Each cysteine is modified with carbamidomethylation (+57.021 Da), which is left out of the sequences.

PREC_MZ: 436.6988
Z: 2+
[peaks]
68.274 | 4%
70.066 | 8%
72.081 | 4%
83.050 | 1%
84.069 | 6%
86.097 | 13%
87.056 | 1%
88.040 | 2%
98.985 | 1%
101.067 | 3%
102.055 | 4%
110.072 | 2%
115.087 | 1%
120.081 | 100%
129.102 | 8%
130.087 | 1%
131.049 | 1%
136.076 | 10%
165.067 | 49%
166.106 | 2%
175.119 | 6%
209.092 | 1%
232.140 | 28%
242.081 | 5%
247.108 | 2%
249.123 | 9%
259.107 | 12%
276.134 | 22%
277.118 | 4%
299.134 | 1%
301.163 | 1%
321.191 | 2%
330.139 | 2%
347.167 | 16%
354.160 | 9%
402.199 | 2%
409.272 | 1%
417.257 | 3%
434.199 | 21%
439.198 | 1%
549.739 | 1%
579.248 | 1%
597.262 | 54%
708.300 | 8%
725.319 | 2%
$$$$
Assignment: FQYSN(+0.98)GR (99%)
Molecular formula: C38H53N11O13; Theoretical neutral mass: 871.3824 Da; Intensity explained: 67%; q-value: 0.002; Protein: Vitellogenin-A1 (LOC108714181, A0A1L8GLM1); Location: 109-115; Order not shown by the fragments: none
Peaks accounted for: 120.08 = imm. F; 136.08 = imm. Y; 175.12 = y1; 209.09 = y4-NH3^2; 232.14 = y2; 259.11 = b2-NH3; 276.13 = b2; 299.13 = y5^2; 330.14 = y3-NH3; 347.17 = y3; 354.16 = y6-H2O^2; 434.20 = y4; 439.20 = b3; 579.25 = y5-H2O; 597.26 = y5; 708.30 = y6-NH3; 725.32 = y6

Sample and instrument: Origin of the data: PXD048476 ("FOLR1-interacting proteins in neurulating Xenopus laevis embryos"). Organism of origin: Xenopus laevis. Proteins were subjected to digestion with trypsin. Spectrometer: Q Exactive.